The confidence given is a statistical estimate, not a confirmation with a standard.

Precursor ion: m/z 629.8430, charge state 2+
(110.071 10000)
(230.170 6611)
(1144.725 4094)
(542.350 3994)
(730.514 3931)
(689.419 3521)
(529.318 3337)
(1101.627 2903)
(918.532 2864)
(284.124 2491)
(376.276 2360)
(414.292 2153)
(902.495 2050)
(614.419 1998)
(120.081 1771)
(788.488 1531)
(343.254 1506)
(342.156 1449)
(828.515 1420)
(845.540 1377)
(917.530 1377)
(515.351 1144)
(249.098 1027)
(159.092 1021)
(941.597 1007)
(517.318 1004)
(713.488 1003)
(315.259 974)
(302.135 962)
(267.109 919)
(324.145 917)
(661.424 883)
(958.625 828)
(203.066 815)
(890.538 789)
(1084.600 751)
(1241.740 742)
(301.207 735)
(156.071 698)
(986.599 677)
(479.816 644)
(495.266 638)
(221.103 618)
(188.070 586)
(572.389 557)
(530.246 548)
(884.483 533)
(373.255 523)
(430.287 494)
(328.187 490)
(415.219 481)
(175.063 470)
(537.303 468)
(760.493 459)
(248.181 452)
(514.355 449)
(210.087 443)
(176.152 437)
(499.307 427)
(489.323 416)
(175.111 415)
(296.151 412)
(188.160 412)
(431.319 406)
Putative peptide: (+229.16)-LAQFVEHW (prob. 98%)
Molecular formula: C58[13C]4H88N13[15N]O14 | Calculated monoisotopic mass: 1257.6709 Da | Matched intensity: 42% | Neutral mass: 1257.671 Da | Peptide ends: one end was not made by the enzyme | Stretches of unproven order: H7-W8
Interpreted peaks:
110.071  imm H
120.081  imm F
159.092  imm W
230.170  tag ion
315.259  a1
324.145  y2-H2O
342.156  y2
343.254  b1
414.292  b2
514.355  a3
542.350  b3
661.424  a4
689.419  b4
760.493  a5
788.488  b5
917.530  b6

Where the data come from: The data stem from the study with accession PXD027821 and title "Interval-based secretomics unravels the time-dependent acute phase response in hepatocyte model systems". Organism of origin: Homo sapiens. Recorded for this sample: material: secretome (cell culture supernatant). The peptides result from digestion with trypsin. Instrument: Q Exactive.